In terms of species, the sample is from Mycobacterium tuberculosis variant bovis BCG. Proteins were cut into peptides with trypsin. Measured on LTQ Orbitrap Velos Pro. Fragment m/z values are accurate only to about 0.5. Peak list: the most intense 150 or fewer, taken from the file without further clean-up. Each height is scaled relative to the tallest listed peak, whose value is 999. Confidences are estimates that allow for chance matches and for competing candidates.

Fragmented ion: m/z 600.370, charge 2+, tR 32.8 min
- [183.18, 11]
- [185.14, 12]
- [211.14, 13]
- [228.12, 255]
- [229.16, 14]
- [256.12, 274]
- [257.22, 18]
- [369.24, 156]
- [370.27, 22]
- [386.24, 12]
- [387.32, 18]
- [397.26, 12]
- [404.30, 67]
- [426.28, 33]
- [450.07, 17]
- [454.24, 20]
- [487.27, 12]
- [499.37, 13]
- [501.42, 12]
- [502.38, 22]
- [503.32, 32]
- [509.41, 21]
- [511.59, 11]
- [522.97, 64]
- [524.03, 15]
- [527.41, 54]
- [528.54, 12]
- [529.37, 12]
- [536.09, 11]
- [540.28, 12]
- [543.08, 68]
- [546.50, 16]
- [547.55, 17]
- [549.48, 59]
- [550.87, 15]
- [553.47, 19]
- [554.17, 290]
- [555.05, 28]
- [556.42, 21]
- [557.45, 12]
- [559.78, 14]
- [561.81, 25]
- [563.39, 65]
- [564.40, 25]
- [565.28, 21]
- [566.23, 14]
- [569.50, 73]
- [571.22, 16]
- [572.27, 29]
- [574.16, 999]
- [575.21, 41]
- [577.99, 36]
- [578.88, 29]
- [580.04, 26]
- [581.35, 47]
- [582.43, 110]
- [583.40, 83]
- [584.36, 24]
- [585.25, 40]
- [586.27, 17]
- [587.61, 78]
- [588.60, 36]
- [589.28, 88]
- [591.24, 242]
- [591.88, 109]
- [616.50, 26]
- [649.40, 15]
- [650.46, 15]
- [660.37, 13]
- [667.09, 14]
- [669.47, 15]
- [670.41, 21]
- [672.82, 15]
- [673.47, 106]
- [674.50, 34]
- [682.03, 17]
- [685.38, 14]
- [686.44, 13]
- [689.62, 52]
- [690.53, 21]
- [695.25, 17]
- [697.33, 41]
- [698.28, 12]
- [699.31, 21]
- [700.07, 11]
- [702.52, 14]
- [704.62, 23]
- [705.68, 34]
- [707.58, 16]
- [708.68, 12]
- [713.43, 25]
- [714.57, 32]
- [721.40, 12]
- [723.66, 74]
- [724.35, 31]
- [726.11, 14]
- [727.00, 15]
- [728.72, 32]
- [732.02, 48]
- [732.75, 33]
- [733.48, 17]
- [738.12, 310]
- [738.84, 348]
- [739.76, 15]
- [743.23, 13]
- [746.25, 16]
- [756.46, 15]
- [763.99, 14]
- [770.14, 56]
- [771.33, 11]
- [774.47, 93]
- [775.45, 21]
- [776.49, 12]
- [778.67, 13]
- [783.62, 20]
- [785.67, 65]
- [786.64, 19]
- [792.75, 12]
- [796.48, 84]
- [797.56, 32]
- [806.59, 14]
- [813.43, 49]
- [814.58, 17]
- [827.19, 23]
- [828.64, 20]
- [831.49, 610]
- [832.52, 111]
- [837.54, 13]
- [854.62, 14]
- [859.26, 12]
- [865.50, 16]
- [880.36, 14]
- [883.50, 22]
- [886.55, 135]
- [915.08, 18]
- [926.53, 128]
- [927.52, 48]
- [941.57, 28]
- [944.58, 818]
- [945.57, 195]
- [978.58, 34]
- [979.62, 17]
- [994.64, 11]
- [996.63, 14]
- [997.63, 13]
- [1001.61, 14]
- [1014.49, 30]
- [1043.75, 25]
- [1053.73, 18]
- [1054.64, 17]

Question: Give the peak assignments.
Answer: y4 at 404.30, y5 at 503.32, y6 at 616.50, y7 at 673.47, y8 at 774.47, y9 at 831.49, y10 at 944.58, b2 at 256.12, b3 at 369.24, b4 at 426.28, b5 at 527.41, b6 at 584.36, b7 at 697.33, b8 at 796.48, b9 at 883.50, y9-H2O at 813.43, y10-H2O at 926.53, b5-H2O at 509.41, b10-H2O at 978.58, a2 at 228.12, precursor-H2O(2+) at 591.24, b3 13C at 370.27, b5 13C at 528.54, y7 13C at 674.50, b7 13C at 698.28, y8 13C at 775.45, b8 13C at 797.56, y9-H2O 13C at 814.58, y9 13C at 832.52, y10 13C at 945.57, b10-H2O 13C at 979.62

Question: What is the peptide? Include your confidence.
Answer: [Carbamidomethyl]-VVLGTGLVSLGK
Match confidence: probable, 85%

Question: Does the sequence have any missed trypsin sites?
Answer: Zero missed sites.

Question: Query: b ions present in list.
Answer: b2, b3, b4, b5, b6, b7, b8 and b9.

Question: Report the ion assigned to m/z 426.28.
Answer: The peak at m/z 426.28 comes from b4, that is, the first 4 residues (VVLG), charge 1+.